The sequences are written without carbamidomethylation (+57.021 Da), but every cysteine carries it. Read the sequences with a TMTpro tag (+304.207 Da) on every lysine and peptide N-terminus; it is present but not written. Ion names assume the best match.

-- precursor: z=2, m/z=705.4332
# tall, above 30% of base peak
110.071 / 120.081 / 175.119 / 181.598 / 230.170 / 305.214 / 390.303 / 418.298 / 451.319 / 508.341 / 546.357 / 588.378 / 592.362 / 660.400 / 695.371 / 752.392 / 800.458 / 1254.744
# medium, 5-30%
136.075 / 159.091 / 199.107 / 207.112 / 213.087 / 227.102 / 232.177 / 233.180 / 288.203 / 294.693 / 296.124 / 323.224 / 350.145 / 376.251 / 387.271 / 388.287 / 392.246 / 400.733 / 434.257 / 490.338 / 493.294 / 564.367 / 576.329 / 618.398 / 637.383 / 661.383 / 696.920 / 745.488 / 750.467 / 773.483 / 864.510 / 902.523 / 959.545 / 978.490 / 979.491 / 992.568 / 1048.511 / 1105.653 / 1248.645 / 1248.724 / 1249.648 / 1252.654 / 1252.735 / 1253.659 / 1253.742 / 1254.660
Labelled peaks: 451.319 y1+ +K, 508.341 y2+ +G, 637.383 y3+ +E, 750.467 y4+ +L, 864.510 y5+ +N, 992.568 y6+ +Q, 418.298 b1+ +L, 546.357 b2+ +Q, 660.400 b3+ +N, 773.483 b4+ +L, 902.523 b5+ +E, 959.545 b6+ +G, 390.303 a1+, 745.488 a4+, 696.920 p-NH3++, 305.214 cleaved tag
Candidate: LQNLEGK - 0.99
PTMs: only the fixed ones
Chemical formula: C50[13C]14H110N12[15N]4O18
Calculated mass: 1408.8535 Da
Error: -1.2 ppm
Intensity explained: 35%
Protein: ADP-ribosylation factor GTPase-activating protein 2 (Arfgap2, Q99K28)
Residues: 291-297
Organism: Mus musculus
Neutral mass: 1408.852 Da
Residues whose order the peaks leave open: none

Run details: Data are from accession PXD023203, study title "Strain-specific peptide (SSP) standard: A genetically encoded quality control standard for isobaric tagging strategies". Material from Mus musculus was analysed. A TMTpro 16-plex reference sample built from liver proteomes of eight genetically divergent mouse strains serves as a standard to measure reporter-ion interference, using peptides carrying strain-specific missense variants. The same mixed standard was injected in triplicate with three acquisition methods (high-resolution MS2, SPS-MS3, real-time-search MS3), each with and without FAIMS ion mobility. Conditions of this sample: material: liver; mixed channels: liver from 8 mouse strains (129S1/SvImJ, A/J, C57BL/6J, CAST/EiJ, NOD/ShiLtJ, NZO/HlLtJ, PWK/PhJ, WSB/EiJ). Enzyme used for proteolysis: trypsin. Setup: Orbitrap Eclipse, HCD.